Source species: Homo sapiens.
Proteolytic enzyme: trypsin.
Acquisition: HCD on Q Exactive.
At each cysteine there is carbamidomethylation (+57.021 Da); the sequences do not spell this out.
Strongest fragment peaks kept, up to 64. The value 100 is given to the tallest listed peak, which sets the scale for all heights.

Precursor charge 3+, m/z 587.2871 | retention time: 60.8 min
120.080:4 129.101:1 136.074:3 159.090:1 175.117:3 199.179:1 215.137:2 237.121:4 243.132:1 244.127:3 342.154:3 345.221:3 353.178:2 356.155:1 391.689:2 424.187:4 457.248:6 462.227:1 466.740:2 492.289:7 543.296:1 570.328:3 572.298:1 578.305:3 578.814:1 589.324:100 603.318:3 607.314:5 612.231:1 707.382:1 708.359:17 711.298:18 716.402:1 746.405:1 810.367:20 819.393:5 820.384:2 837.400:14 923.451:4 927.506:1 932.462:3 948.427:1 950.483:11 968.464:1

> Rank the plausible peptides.
#1 SQHGSDVVIETDFGLR, probability 0.99

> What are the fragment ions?
120.080 imm. F | 175.117 y1 | 215.137 IE-CO internal | 243.132 IE internal | 345.221 y3 | 356.155 b7^2 | 462.227 b9^2 | 466.740 y8-H2O^2 | 492.289 y4 | 607.314 y5 | 612.231 b6 | 708.359 y6 | 711.298 b7 | 810.367 b8 | 819.393 y7-H2O | 837.400 y7 | 923.451 b9 | 950.483 y8